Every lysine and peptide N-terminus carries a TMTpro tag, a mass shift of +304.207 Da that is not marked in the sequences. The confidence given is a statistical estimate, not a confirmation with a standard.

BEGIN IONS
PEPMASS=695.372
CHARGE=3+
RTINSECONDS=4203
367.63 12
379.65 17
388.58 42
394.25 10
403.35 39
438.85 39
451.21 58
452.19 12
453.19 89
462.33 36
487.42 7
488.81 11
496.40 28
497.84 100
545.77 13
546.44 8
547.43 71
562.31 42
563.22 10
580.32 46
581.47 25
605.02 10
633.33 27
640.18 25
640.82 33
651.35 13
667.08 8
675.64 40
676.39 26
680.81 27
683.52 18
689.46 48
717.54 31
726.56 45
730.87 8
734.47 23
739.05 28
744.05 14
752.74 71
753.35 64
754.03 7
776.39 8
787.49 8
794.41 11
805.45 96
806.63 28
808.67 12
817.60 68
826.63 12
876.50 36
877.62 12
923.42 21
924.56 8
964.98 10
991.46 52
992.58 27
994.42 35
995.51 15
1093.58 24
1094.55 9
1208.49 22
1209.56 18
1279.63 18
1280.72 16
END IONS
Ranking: unknown
Neutral mass: 2083.094 Da

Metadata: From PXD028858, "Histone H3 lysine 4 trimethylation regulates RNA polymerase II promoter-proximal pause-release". The specimen is from Mus musculus. The study asks how acute loss of H3K4me3, induced by auxin-triggered degradation of the SET1/COMPASS subunit DPY30 in mouse embryonic stem cells, affects RNA polymerase II transcription. In this dataset the RNA polymerase II interactome is compared between DMSO-treated (0 h) and auxin-treated (8 h) DPY30-mAID cells, using RNA polymerase II and IgG immunoprecipitations quantified together by TMTpro multiplexing. Experimental condition: strain: E14 embryonic stem cells, DPY30-mAID; material: cells; extract: immunoprecipitate; mixed conditions: vehicle (DMSO) 0 h and auxin 8 h; anti-RNA polymerase II and IgG control pull-downs. Digest: trypsin. Fragment spectra were generated by CID and measured on Orbitrap Fusion Lumos. Low-resolution MS/MS; allow 0.5 m/z on fragment masses.